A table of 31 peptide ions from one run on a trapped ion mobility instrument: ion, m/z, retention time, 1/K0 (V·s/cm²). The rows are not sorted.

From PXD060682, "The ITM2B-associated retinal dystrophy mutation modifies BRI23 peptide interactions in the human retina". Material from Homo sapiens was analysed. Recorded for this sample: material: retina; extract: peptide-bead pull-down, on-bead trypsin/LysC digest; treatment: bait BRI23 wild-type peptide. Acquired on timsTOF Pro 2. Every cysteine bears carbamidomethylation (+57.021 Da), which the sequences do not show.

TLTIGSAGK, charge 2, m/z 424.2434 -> 1/K0 0.761, RT 12.1 min
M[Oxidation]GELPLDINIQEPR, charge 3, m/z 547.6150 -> 1/K0 0.838, RT 31.3 min
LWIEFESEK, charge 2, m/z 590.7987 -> 1/K0 0.912, RT 33.5 min
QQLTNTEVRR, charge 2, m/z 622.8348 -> 1/K0 0.919, RT 7.5 min
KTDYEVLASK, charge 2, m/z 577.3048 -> 1/K0 0.918, RT 13.1 min
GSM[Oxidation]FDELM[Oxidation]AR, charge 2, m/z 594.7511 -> 1/K0 0.897, RT 34.9 min
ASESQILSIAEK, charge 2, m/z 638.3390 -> 1/K0 0.937, RT 26.8 min
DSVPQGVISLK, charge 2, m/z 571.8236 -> 1/K0 0.903, RT 25.6 min
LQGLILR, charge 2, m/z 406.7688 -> 1/K0 0.784, RT 25.3 min
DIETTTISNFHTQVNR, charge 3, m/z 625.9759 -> 1/K0 0.908, RT 25.9 min
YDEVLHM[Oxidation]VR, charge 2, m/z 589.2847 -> 1/K0 0.931, RT 20.9 min
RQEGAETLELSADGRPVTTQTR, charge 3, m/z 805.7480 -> 1/K0 1.069, RT 17.6 min
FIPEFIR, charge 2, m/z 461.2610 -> 1/K0 0.835, RT 32.6 min
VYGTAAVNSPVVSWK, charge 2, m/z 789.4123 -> 1/K0 1.044, RT 28.8 min
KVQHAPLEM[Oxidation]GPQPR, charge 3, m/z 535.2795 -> 1/K0 0.797, RT 8.3 min
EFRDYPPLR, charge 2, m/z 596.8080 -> 1/K0 0.928, RT 18.3 min
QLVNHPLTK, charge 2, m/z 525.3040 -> 1/K0 0.865, RT 9.3 min
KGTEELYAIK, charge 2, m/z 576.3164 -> 1/K0 0.933, RT 15.3 min
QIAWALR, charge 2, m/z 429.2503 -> 1/K0 0.772, RT 27.5 min
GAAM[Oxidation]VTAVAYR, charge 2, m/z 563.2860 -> 1/K0 0.922, RT 19.9 min
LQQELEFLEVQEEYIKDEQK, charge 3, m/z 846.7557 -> 1/K0 1.052, RT 38.3 min
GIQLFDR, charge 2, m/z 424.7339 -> 1/K0 0.773, RT 25.4 min
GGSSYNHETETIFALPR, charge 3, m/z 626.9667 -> 1/K0 0.900, RT 30.2 min
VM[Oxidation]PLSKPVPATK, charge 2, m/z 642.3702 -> 1/K0 0.964, RT 10.8 min
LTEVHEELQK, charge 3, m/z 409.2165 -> 1/K0 0.767, RT 10.2 min
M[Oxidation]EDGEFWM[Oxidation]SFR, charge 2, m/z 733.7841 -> 1/K0 0.988, RT 38.7 min
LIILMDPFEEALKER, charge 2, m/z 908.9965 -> 1/K0 1.203, RT 42.1 min
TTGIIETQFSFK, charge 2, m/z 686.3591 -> 1/K0 0.979, RT 32.5 min
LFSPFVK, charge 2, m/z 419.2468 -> 1/K0 0.801, RT 30.2 min
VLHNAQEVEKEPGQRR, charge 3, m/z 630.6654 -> 1/K0 0.871, RT 6.7 min
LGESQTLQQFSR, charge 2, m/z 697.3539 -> 1/K0 0.984, RT 21.2 min